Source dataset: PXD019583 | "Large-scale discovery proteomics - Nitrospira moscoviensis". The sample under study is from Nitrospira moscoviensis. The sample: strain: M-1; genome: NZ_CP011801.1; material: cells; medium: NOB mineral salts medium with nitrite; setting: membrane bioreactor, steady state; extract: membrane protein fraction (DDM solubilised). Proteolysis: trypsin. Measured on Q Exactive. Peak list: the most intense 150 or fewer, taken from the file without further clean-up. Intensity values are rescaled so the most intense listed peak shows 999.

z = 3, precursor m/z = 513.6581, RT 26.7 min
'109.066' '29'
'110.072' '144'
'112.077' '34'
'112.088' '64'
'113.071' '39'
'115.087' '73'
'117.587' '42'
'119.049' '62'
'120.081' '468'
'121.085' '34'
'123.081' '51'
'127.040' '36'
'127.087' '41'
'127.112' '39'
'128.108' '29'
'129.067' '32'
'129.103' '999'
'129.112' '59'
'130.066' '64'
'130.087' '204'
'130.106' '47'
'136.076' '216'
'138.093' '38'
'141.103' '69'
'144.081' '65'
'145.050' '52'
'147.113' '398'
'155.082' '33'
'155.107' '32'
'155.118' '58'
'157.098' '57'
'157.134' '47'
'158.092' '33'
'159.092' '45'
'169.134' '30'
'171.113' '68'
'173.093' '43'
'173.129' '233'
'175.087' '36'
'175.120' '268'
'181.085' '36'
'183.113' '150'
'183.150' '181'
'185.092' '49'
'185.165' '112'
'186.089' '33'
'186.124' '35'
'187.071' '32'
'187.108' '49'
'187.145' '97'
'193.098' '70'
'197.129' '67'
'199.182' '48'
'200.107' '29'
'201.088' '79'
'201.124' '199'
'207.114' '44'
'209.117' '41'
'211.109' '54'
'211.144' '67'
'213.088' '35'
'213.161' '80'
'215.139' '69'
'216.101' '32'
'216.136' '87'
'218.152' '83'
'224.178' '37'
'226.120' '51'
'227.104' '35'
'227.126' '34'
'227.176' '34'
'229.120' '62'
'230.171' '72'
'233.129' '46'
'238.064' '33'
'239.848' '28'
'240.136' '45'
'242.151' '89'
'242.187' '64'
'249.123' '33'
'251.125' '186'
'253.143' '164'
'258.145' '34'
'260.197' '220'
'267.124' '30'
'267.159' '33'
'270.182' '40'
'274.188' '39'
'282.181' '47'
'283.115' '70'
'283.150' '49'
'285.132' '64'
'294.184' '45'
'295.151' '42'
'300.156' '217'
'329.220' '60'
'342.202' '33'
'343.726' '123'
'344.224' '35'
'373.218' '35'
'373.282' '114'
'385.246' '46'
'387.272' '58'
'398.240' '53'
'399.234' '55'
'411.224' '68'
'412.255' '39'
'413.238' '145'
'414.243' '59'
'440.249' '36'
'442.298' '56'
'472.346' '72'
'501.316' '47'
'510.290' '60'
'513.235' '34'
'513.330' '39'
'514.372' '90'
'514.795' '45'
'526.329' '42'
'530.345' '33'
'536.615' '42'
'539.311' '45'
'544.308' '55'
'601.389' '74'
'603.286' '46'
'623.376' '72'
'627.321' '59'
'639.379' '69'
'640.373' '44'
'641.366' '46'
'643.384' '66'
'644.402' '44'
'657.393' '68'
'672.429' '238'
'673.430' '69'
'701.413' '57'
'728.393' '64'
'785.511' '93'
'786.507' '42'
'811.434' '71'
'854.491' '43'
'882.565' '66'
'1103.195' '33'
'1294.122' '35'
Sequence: LSKLQSPLAEVILK (confidence 99%)
PTMs: none
Formula: C71H127N17O20
Theoretical neutral mass: 1537.9443 Da
Precursor mass error: +5.3 ppm
Bonds covered: 11 of 13
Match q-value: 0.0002
Protein's organism: Nitrospira moscoviensis
Measured neutral mass: 1537.952 Da
Stretches of unproven order: L1-S2, Q5-S6
Fragment assignments:
mz,ion
147.113,y1 +K
260.197,y2 +L
373.282,y3 +I
187.145,y3^2
472.346,y4 +V
601.389,y5 +E
672.429,y6 +A
785.511,y7 +L
882.565,y8 +P
201.124,b2 +LS
329.220,b3 +K
442.298,b4 +L
657.393,b6 +QS
640.373,b12^2
129.103,y1-H2O
130.087,y1-NH3
242.187,y2-H2O
183.113,b2-H2O
639.379,b6-H2O
173.129,a2
282.181,PLA internal
300.156,AEV internal
342.202,EVI internal
411.224,PLAE internal
413.238,LAEV internal
510.290,PLAEV internal
623.376,PLAEVI internal
414.243,LAEV internal isotope
673.430,y6 isotope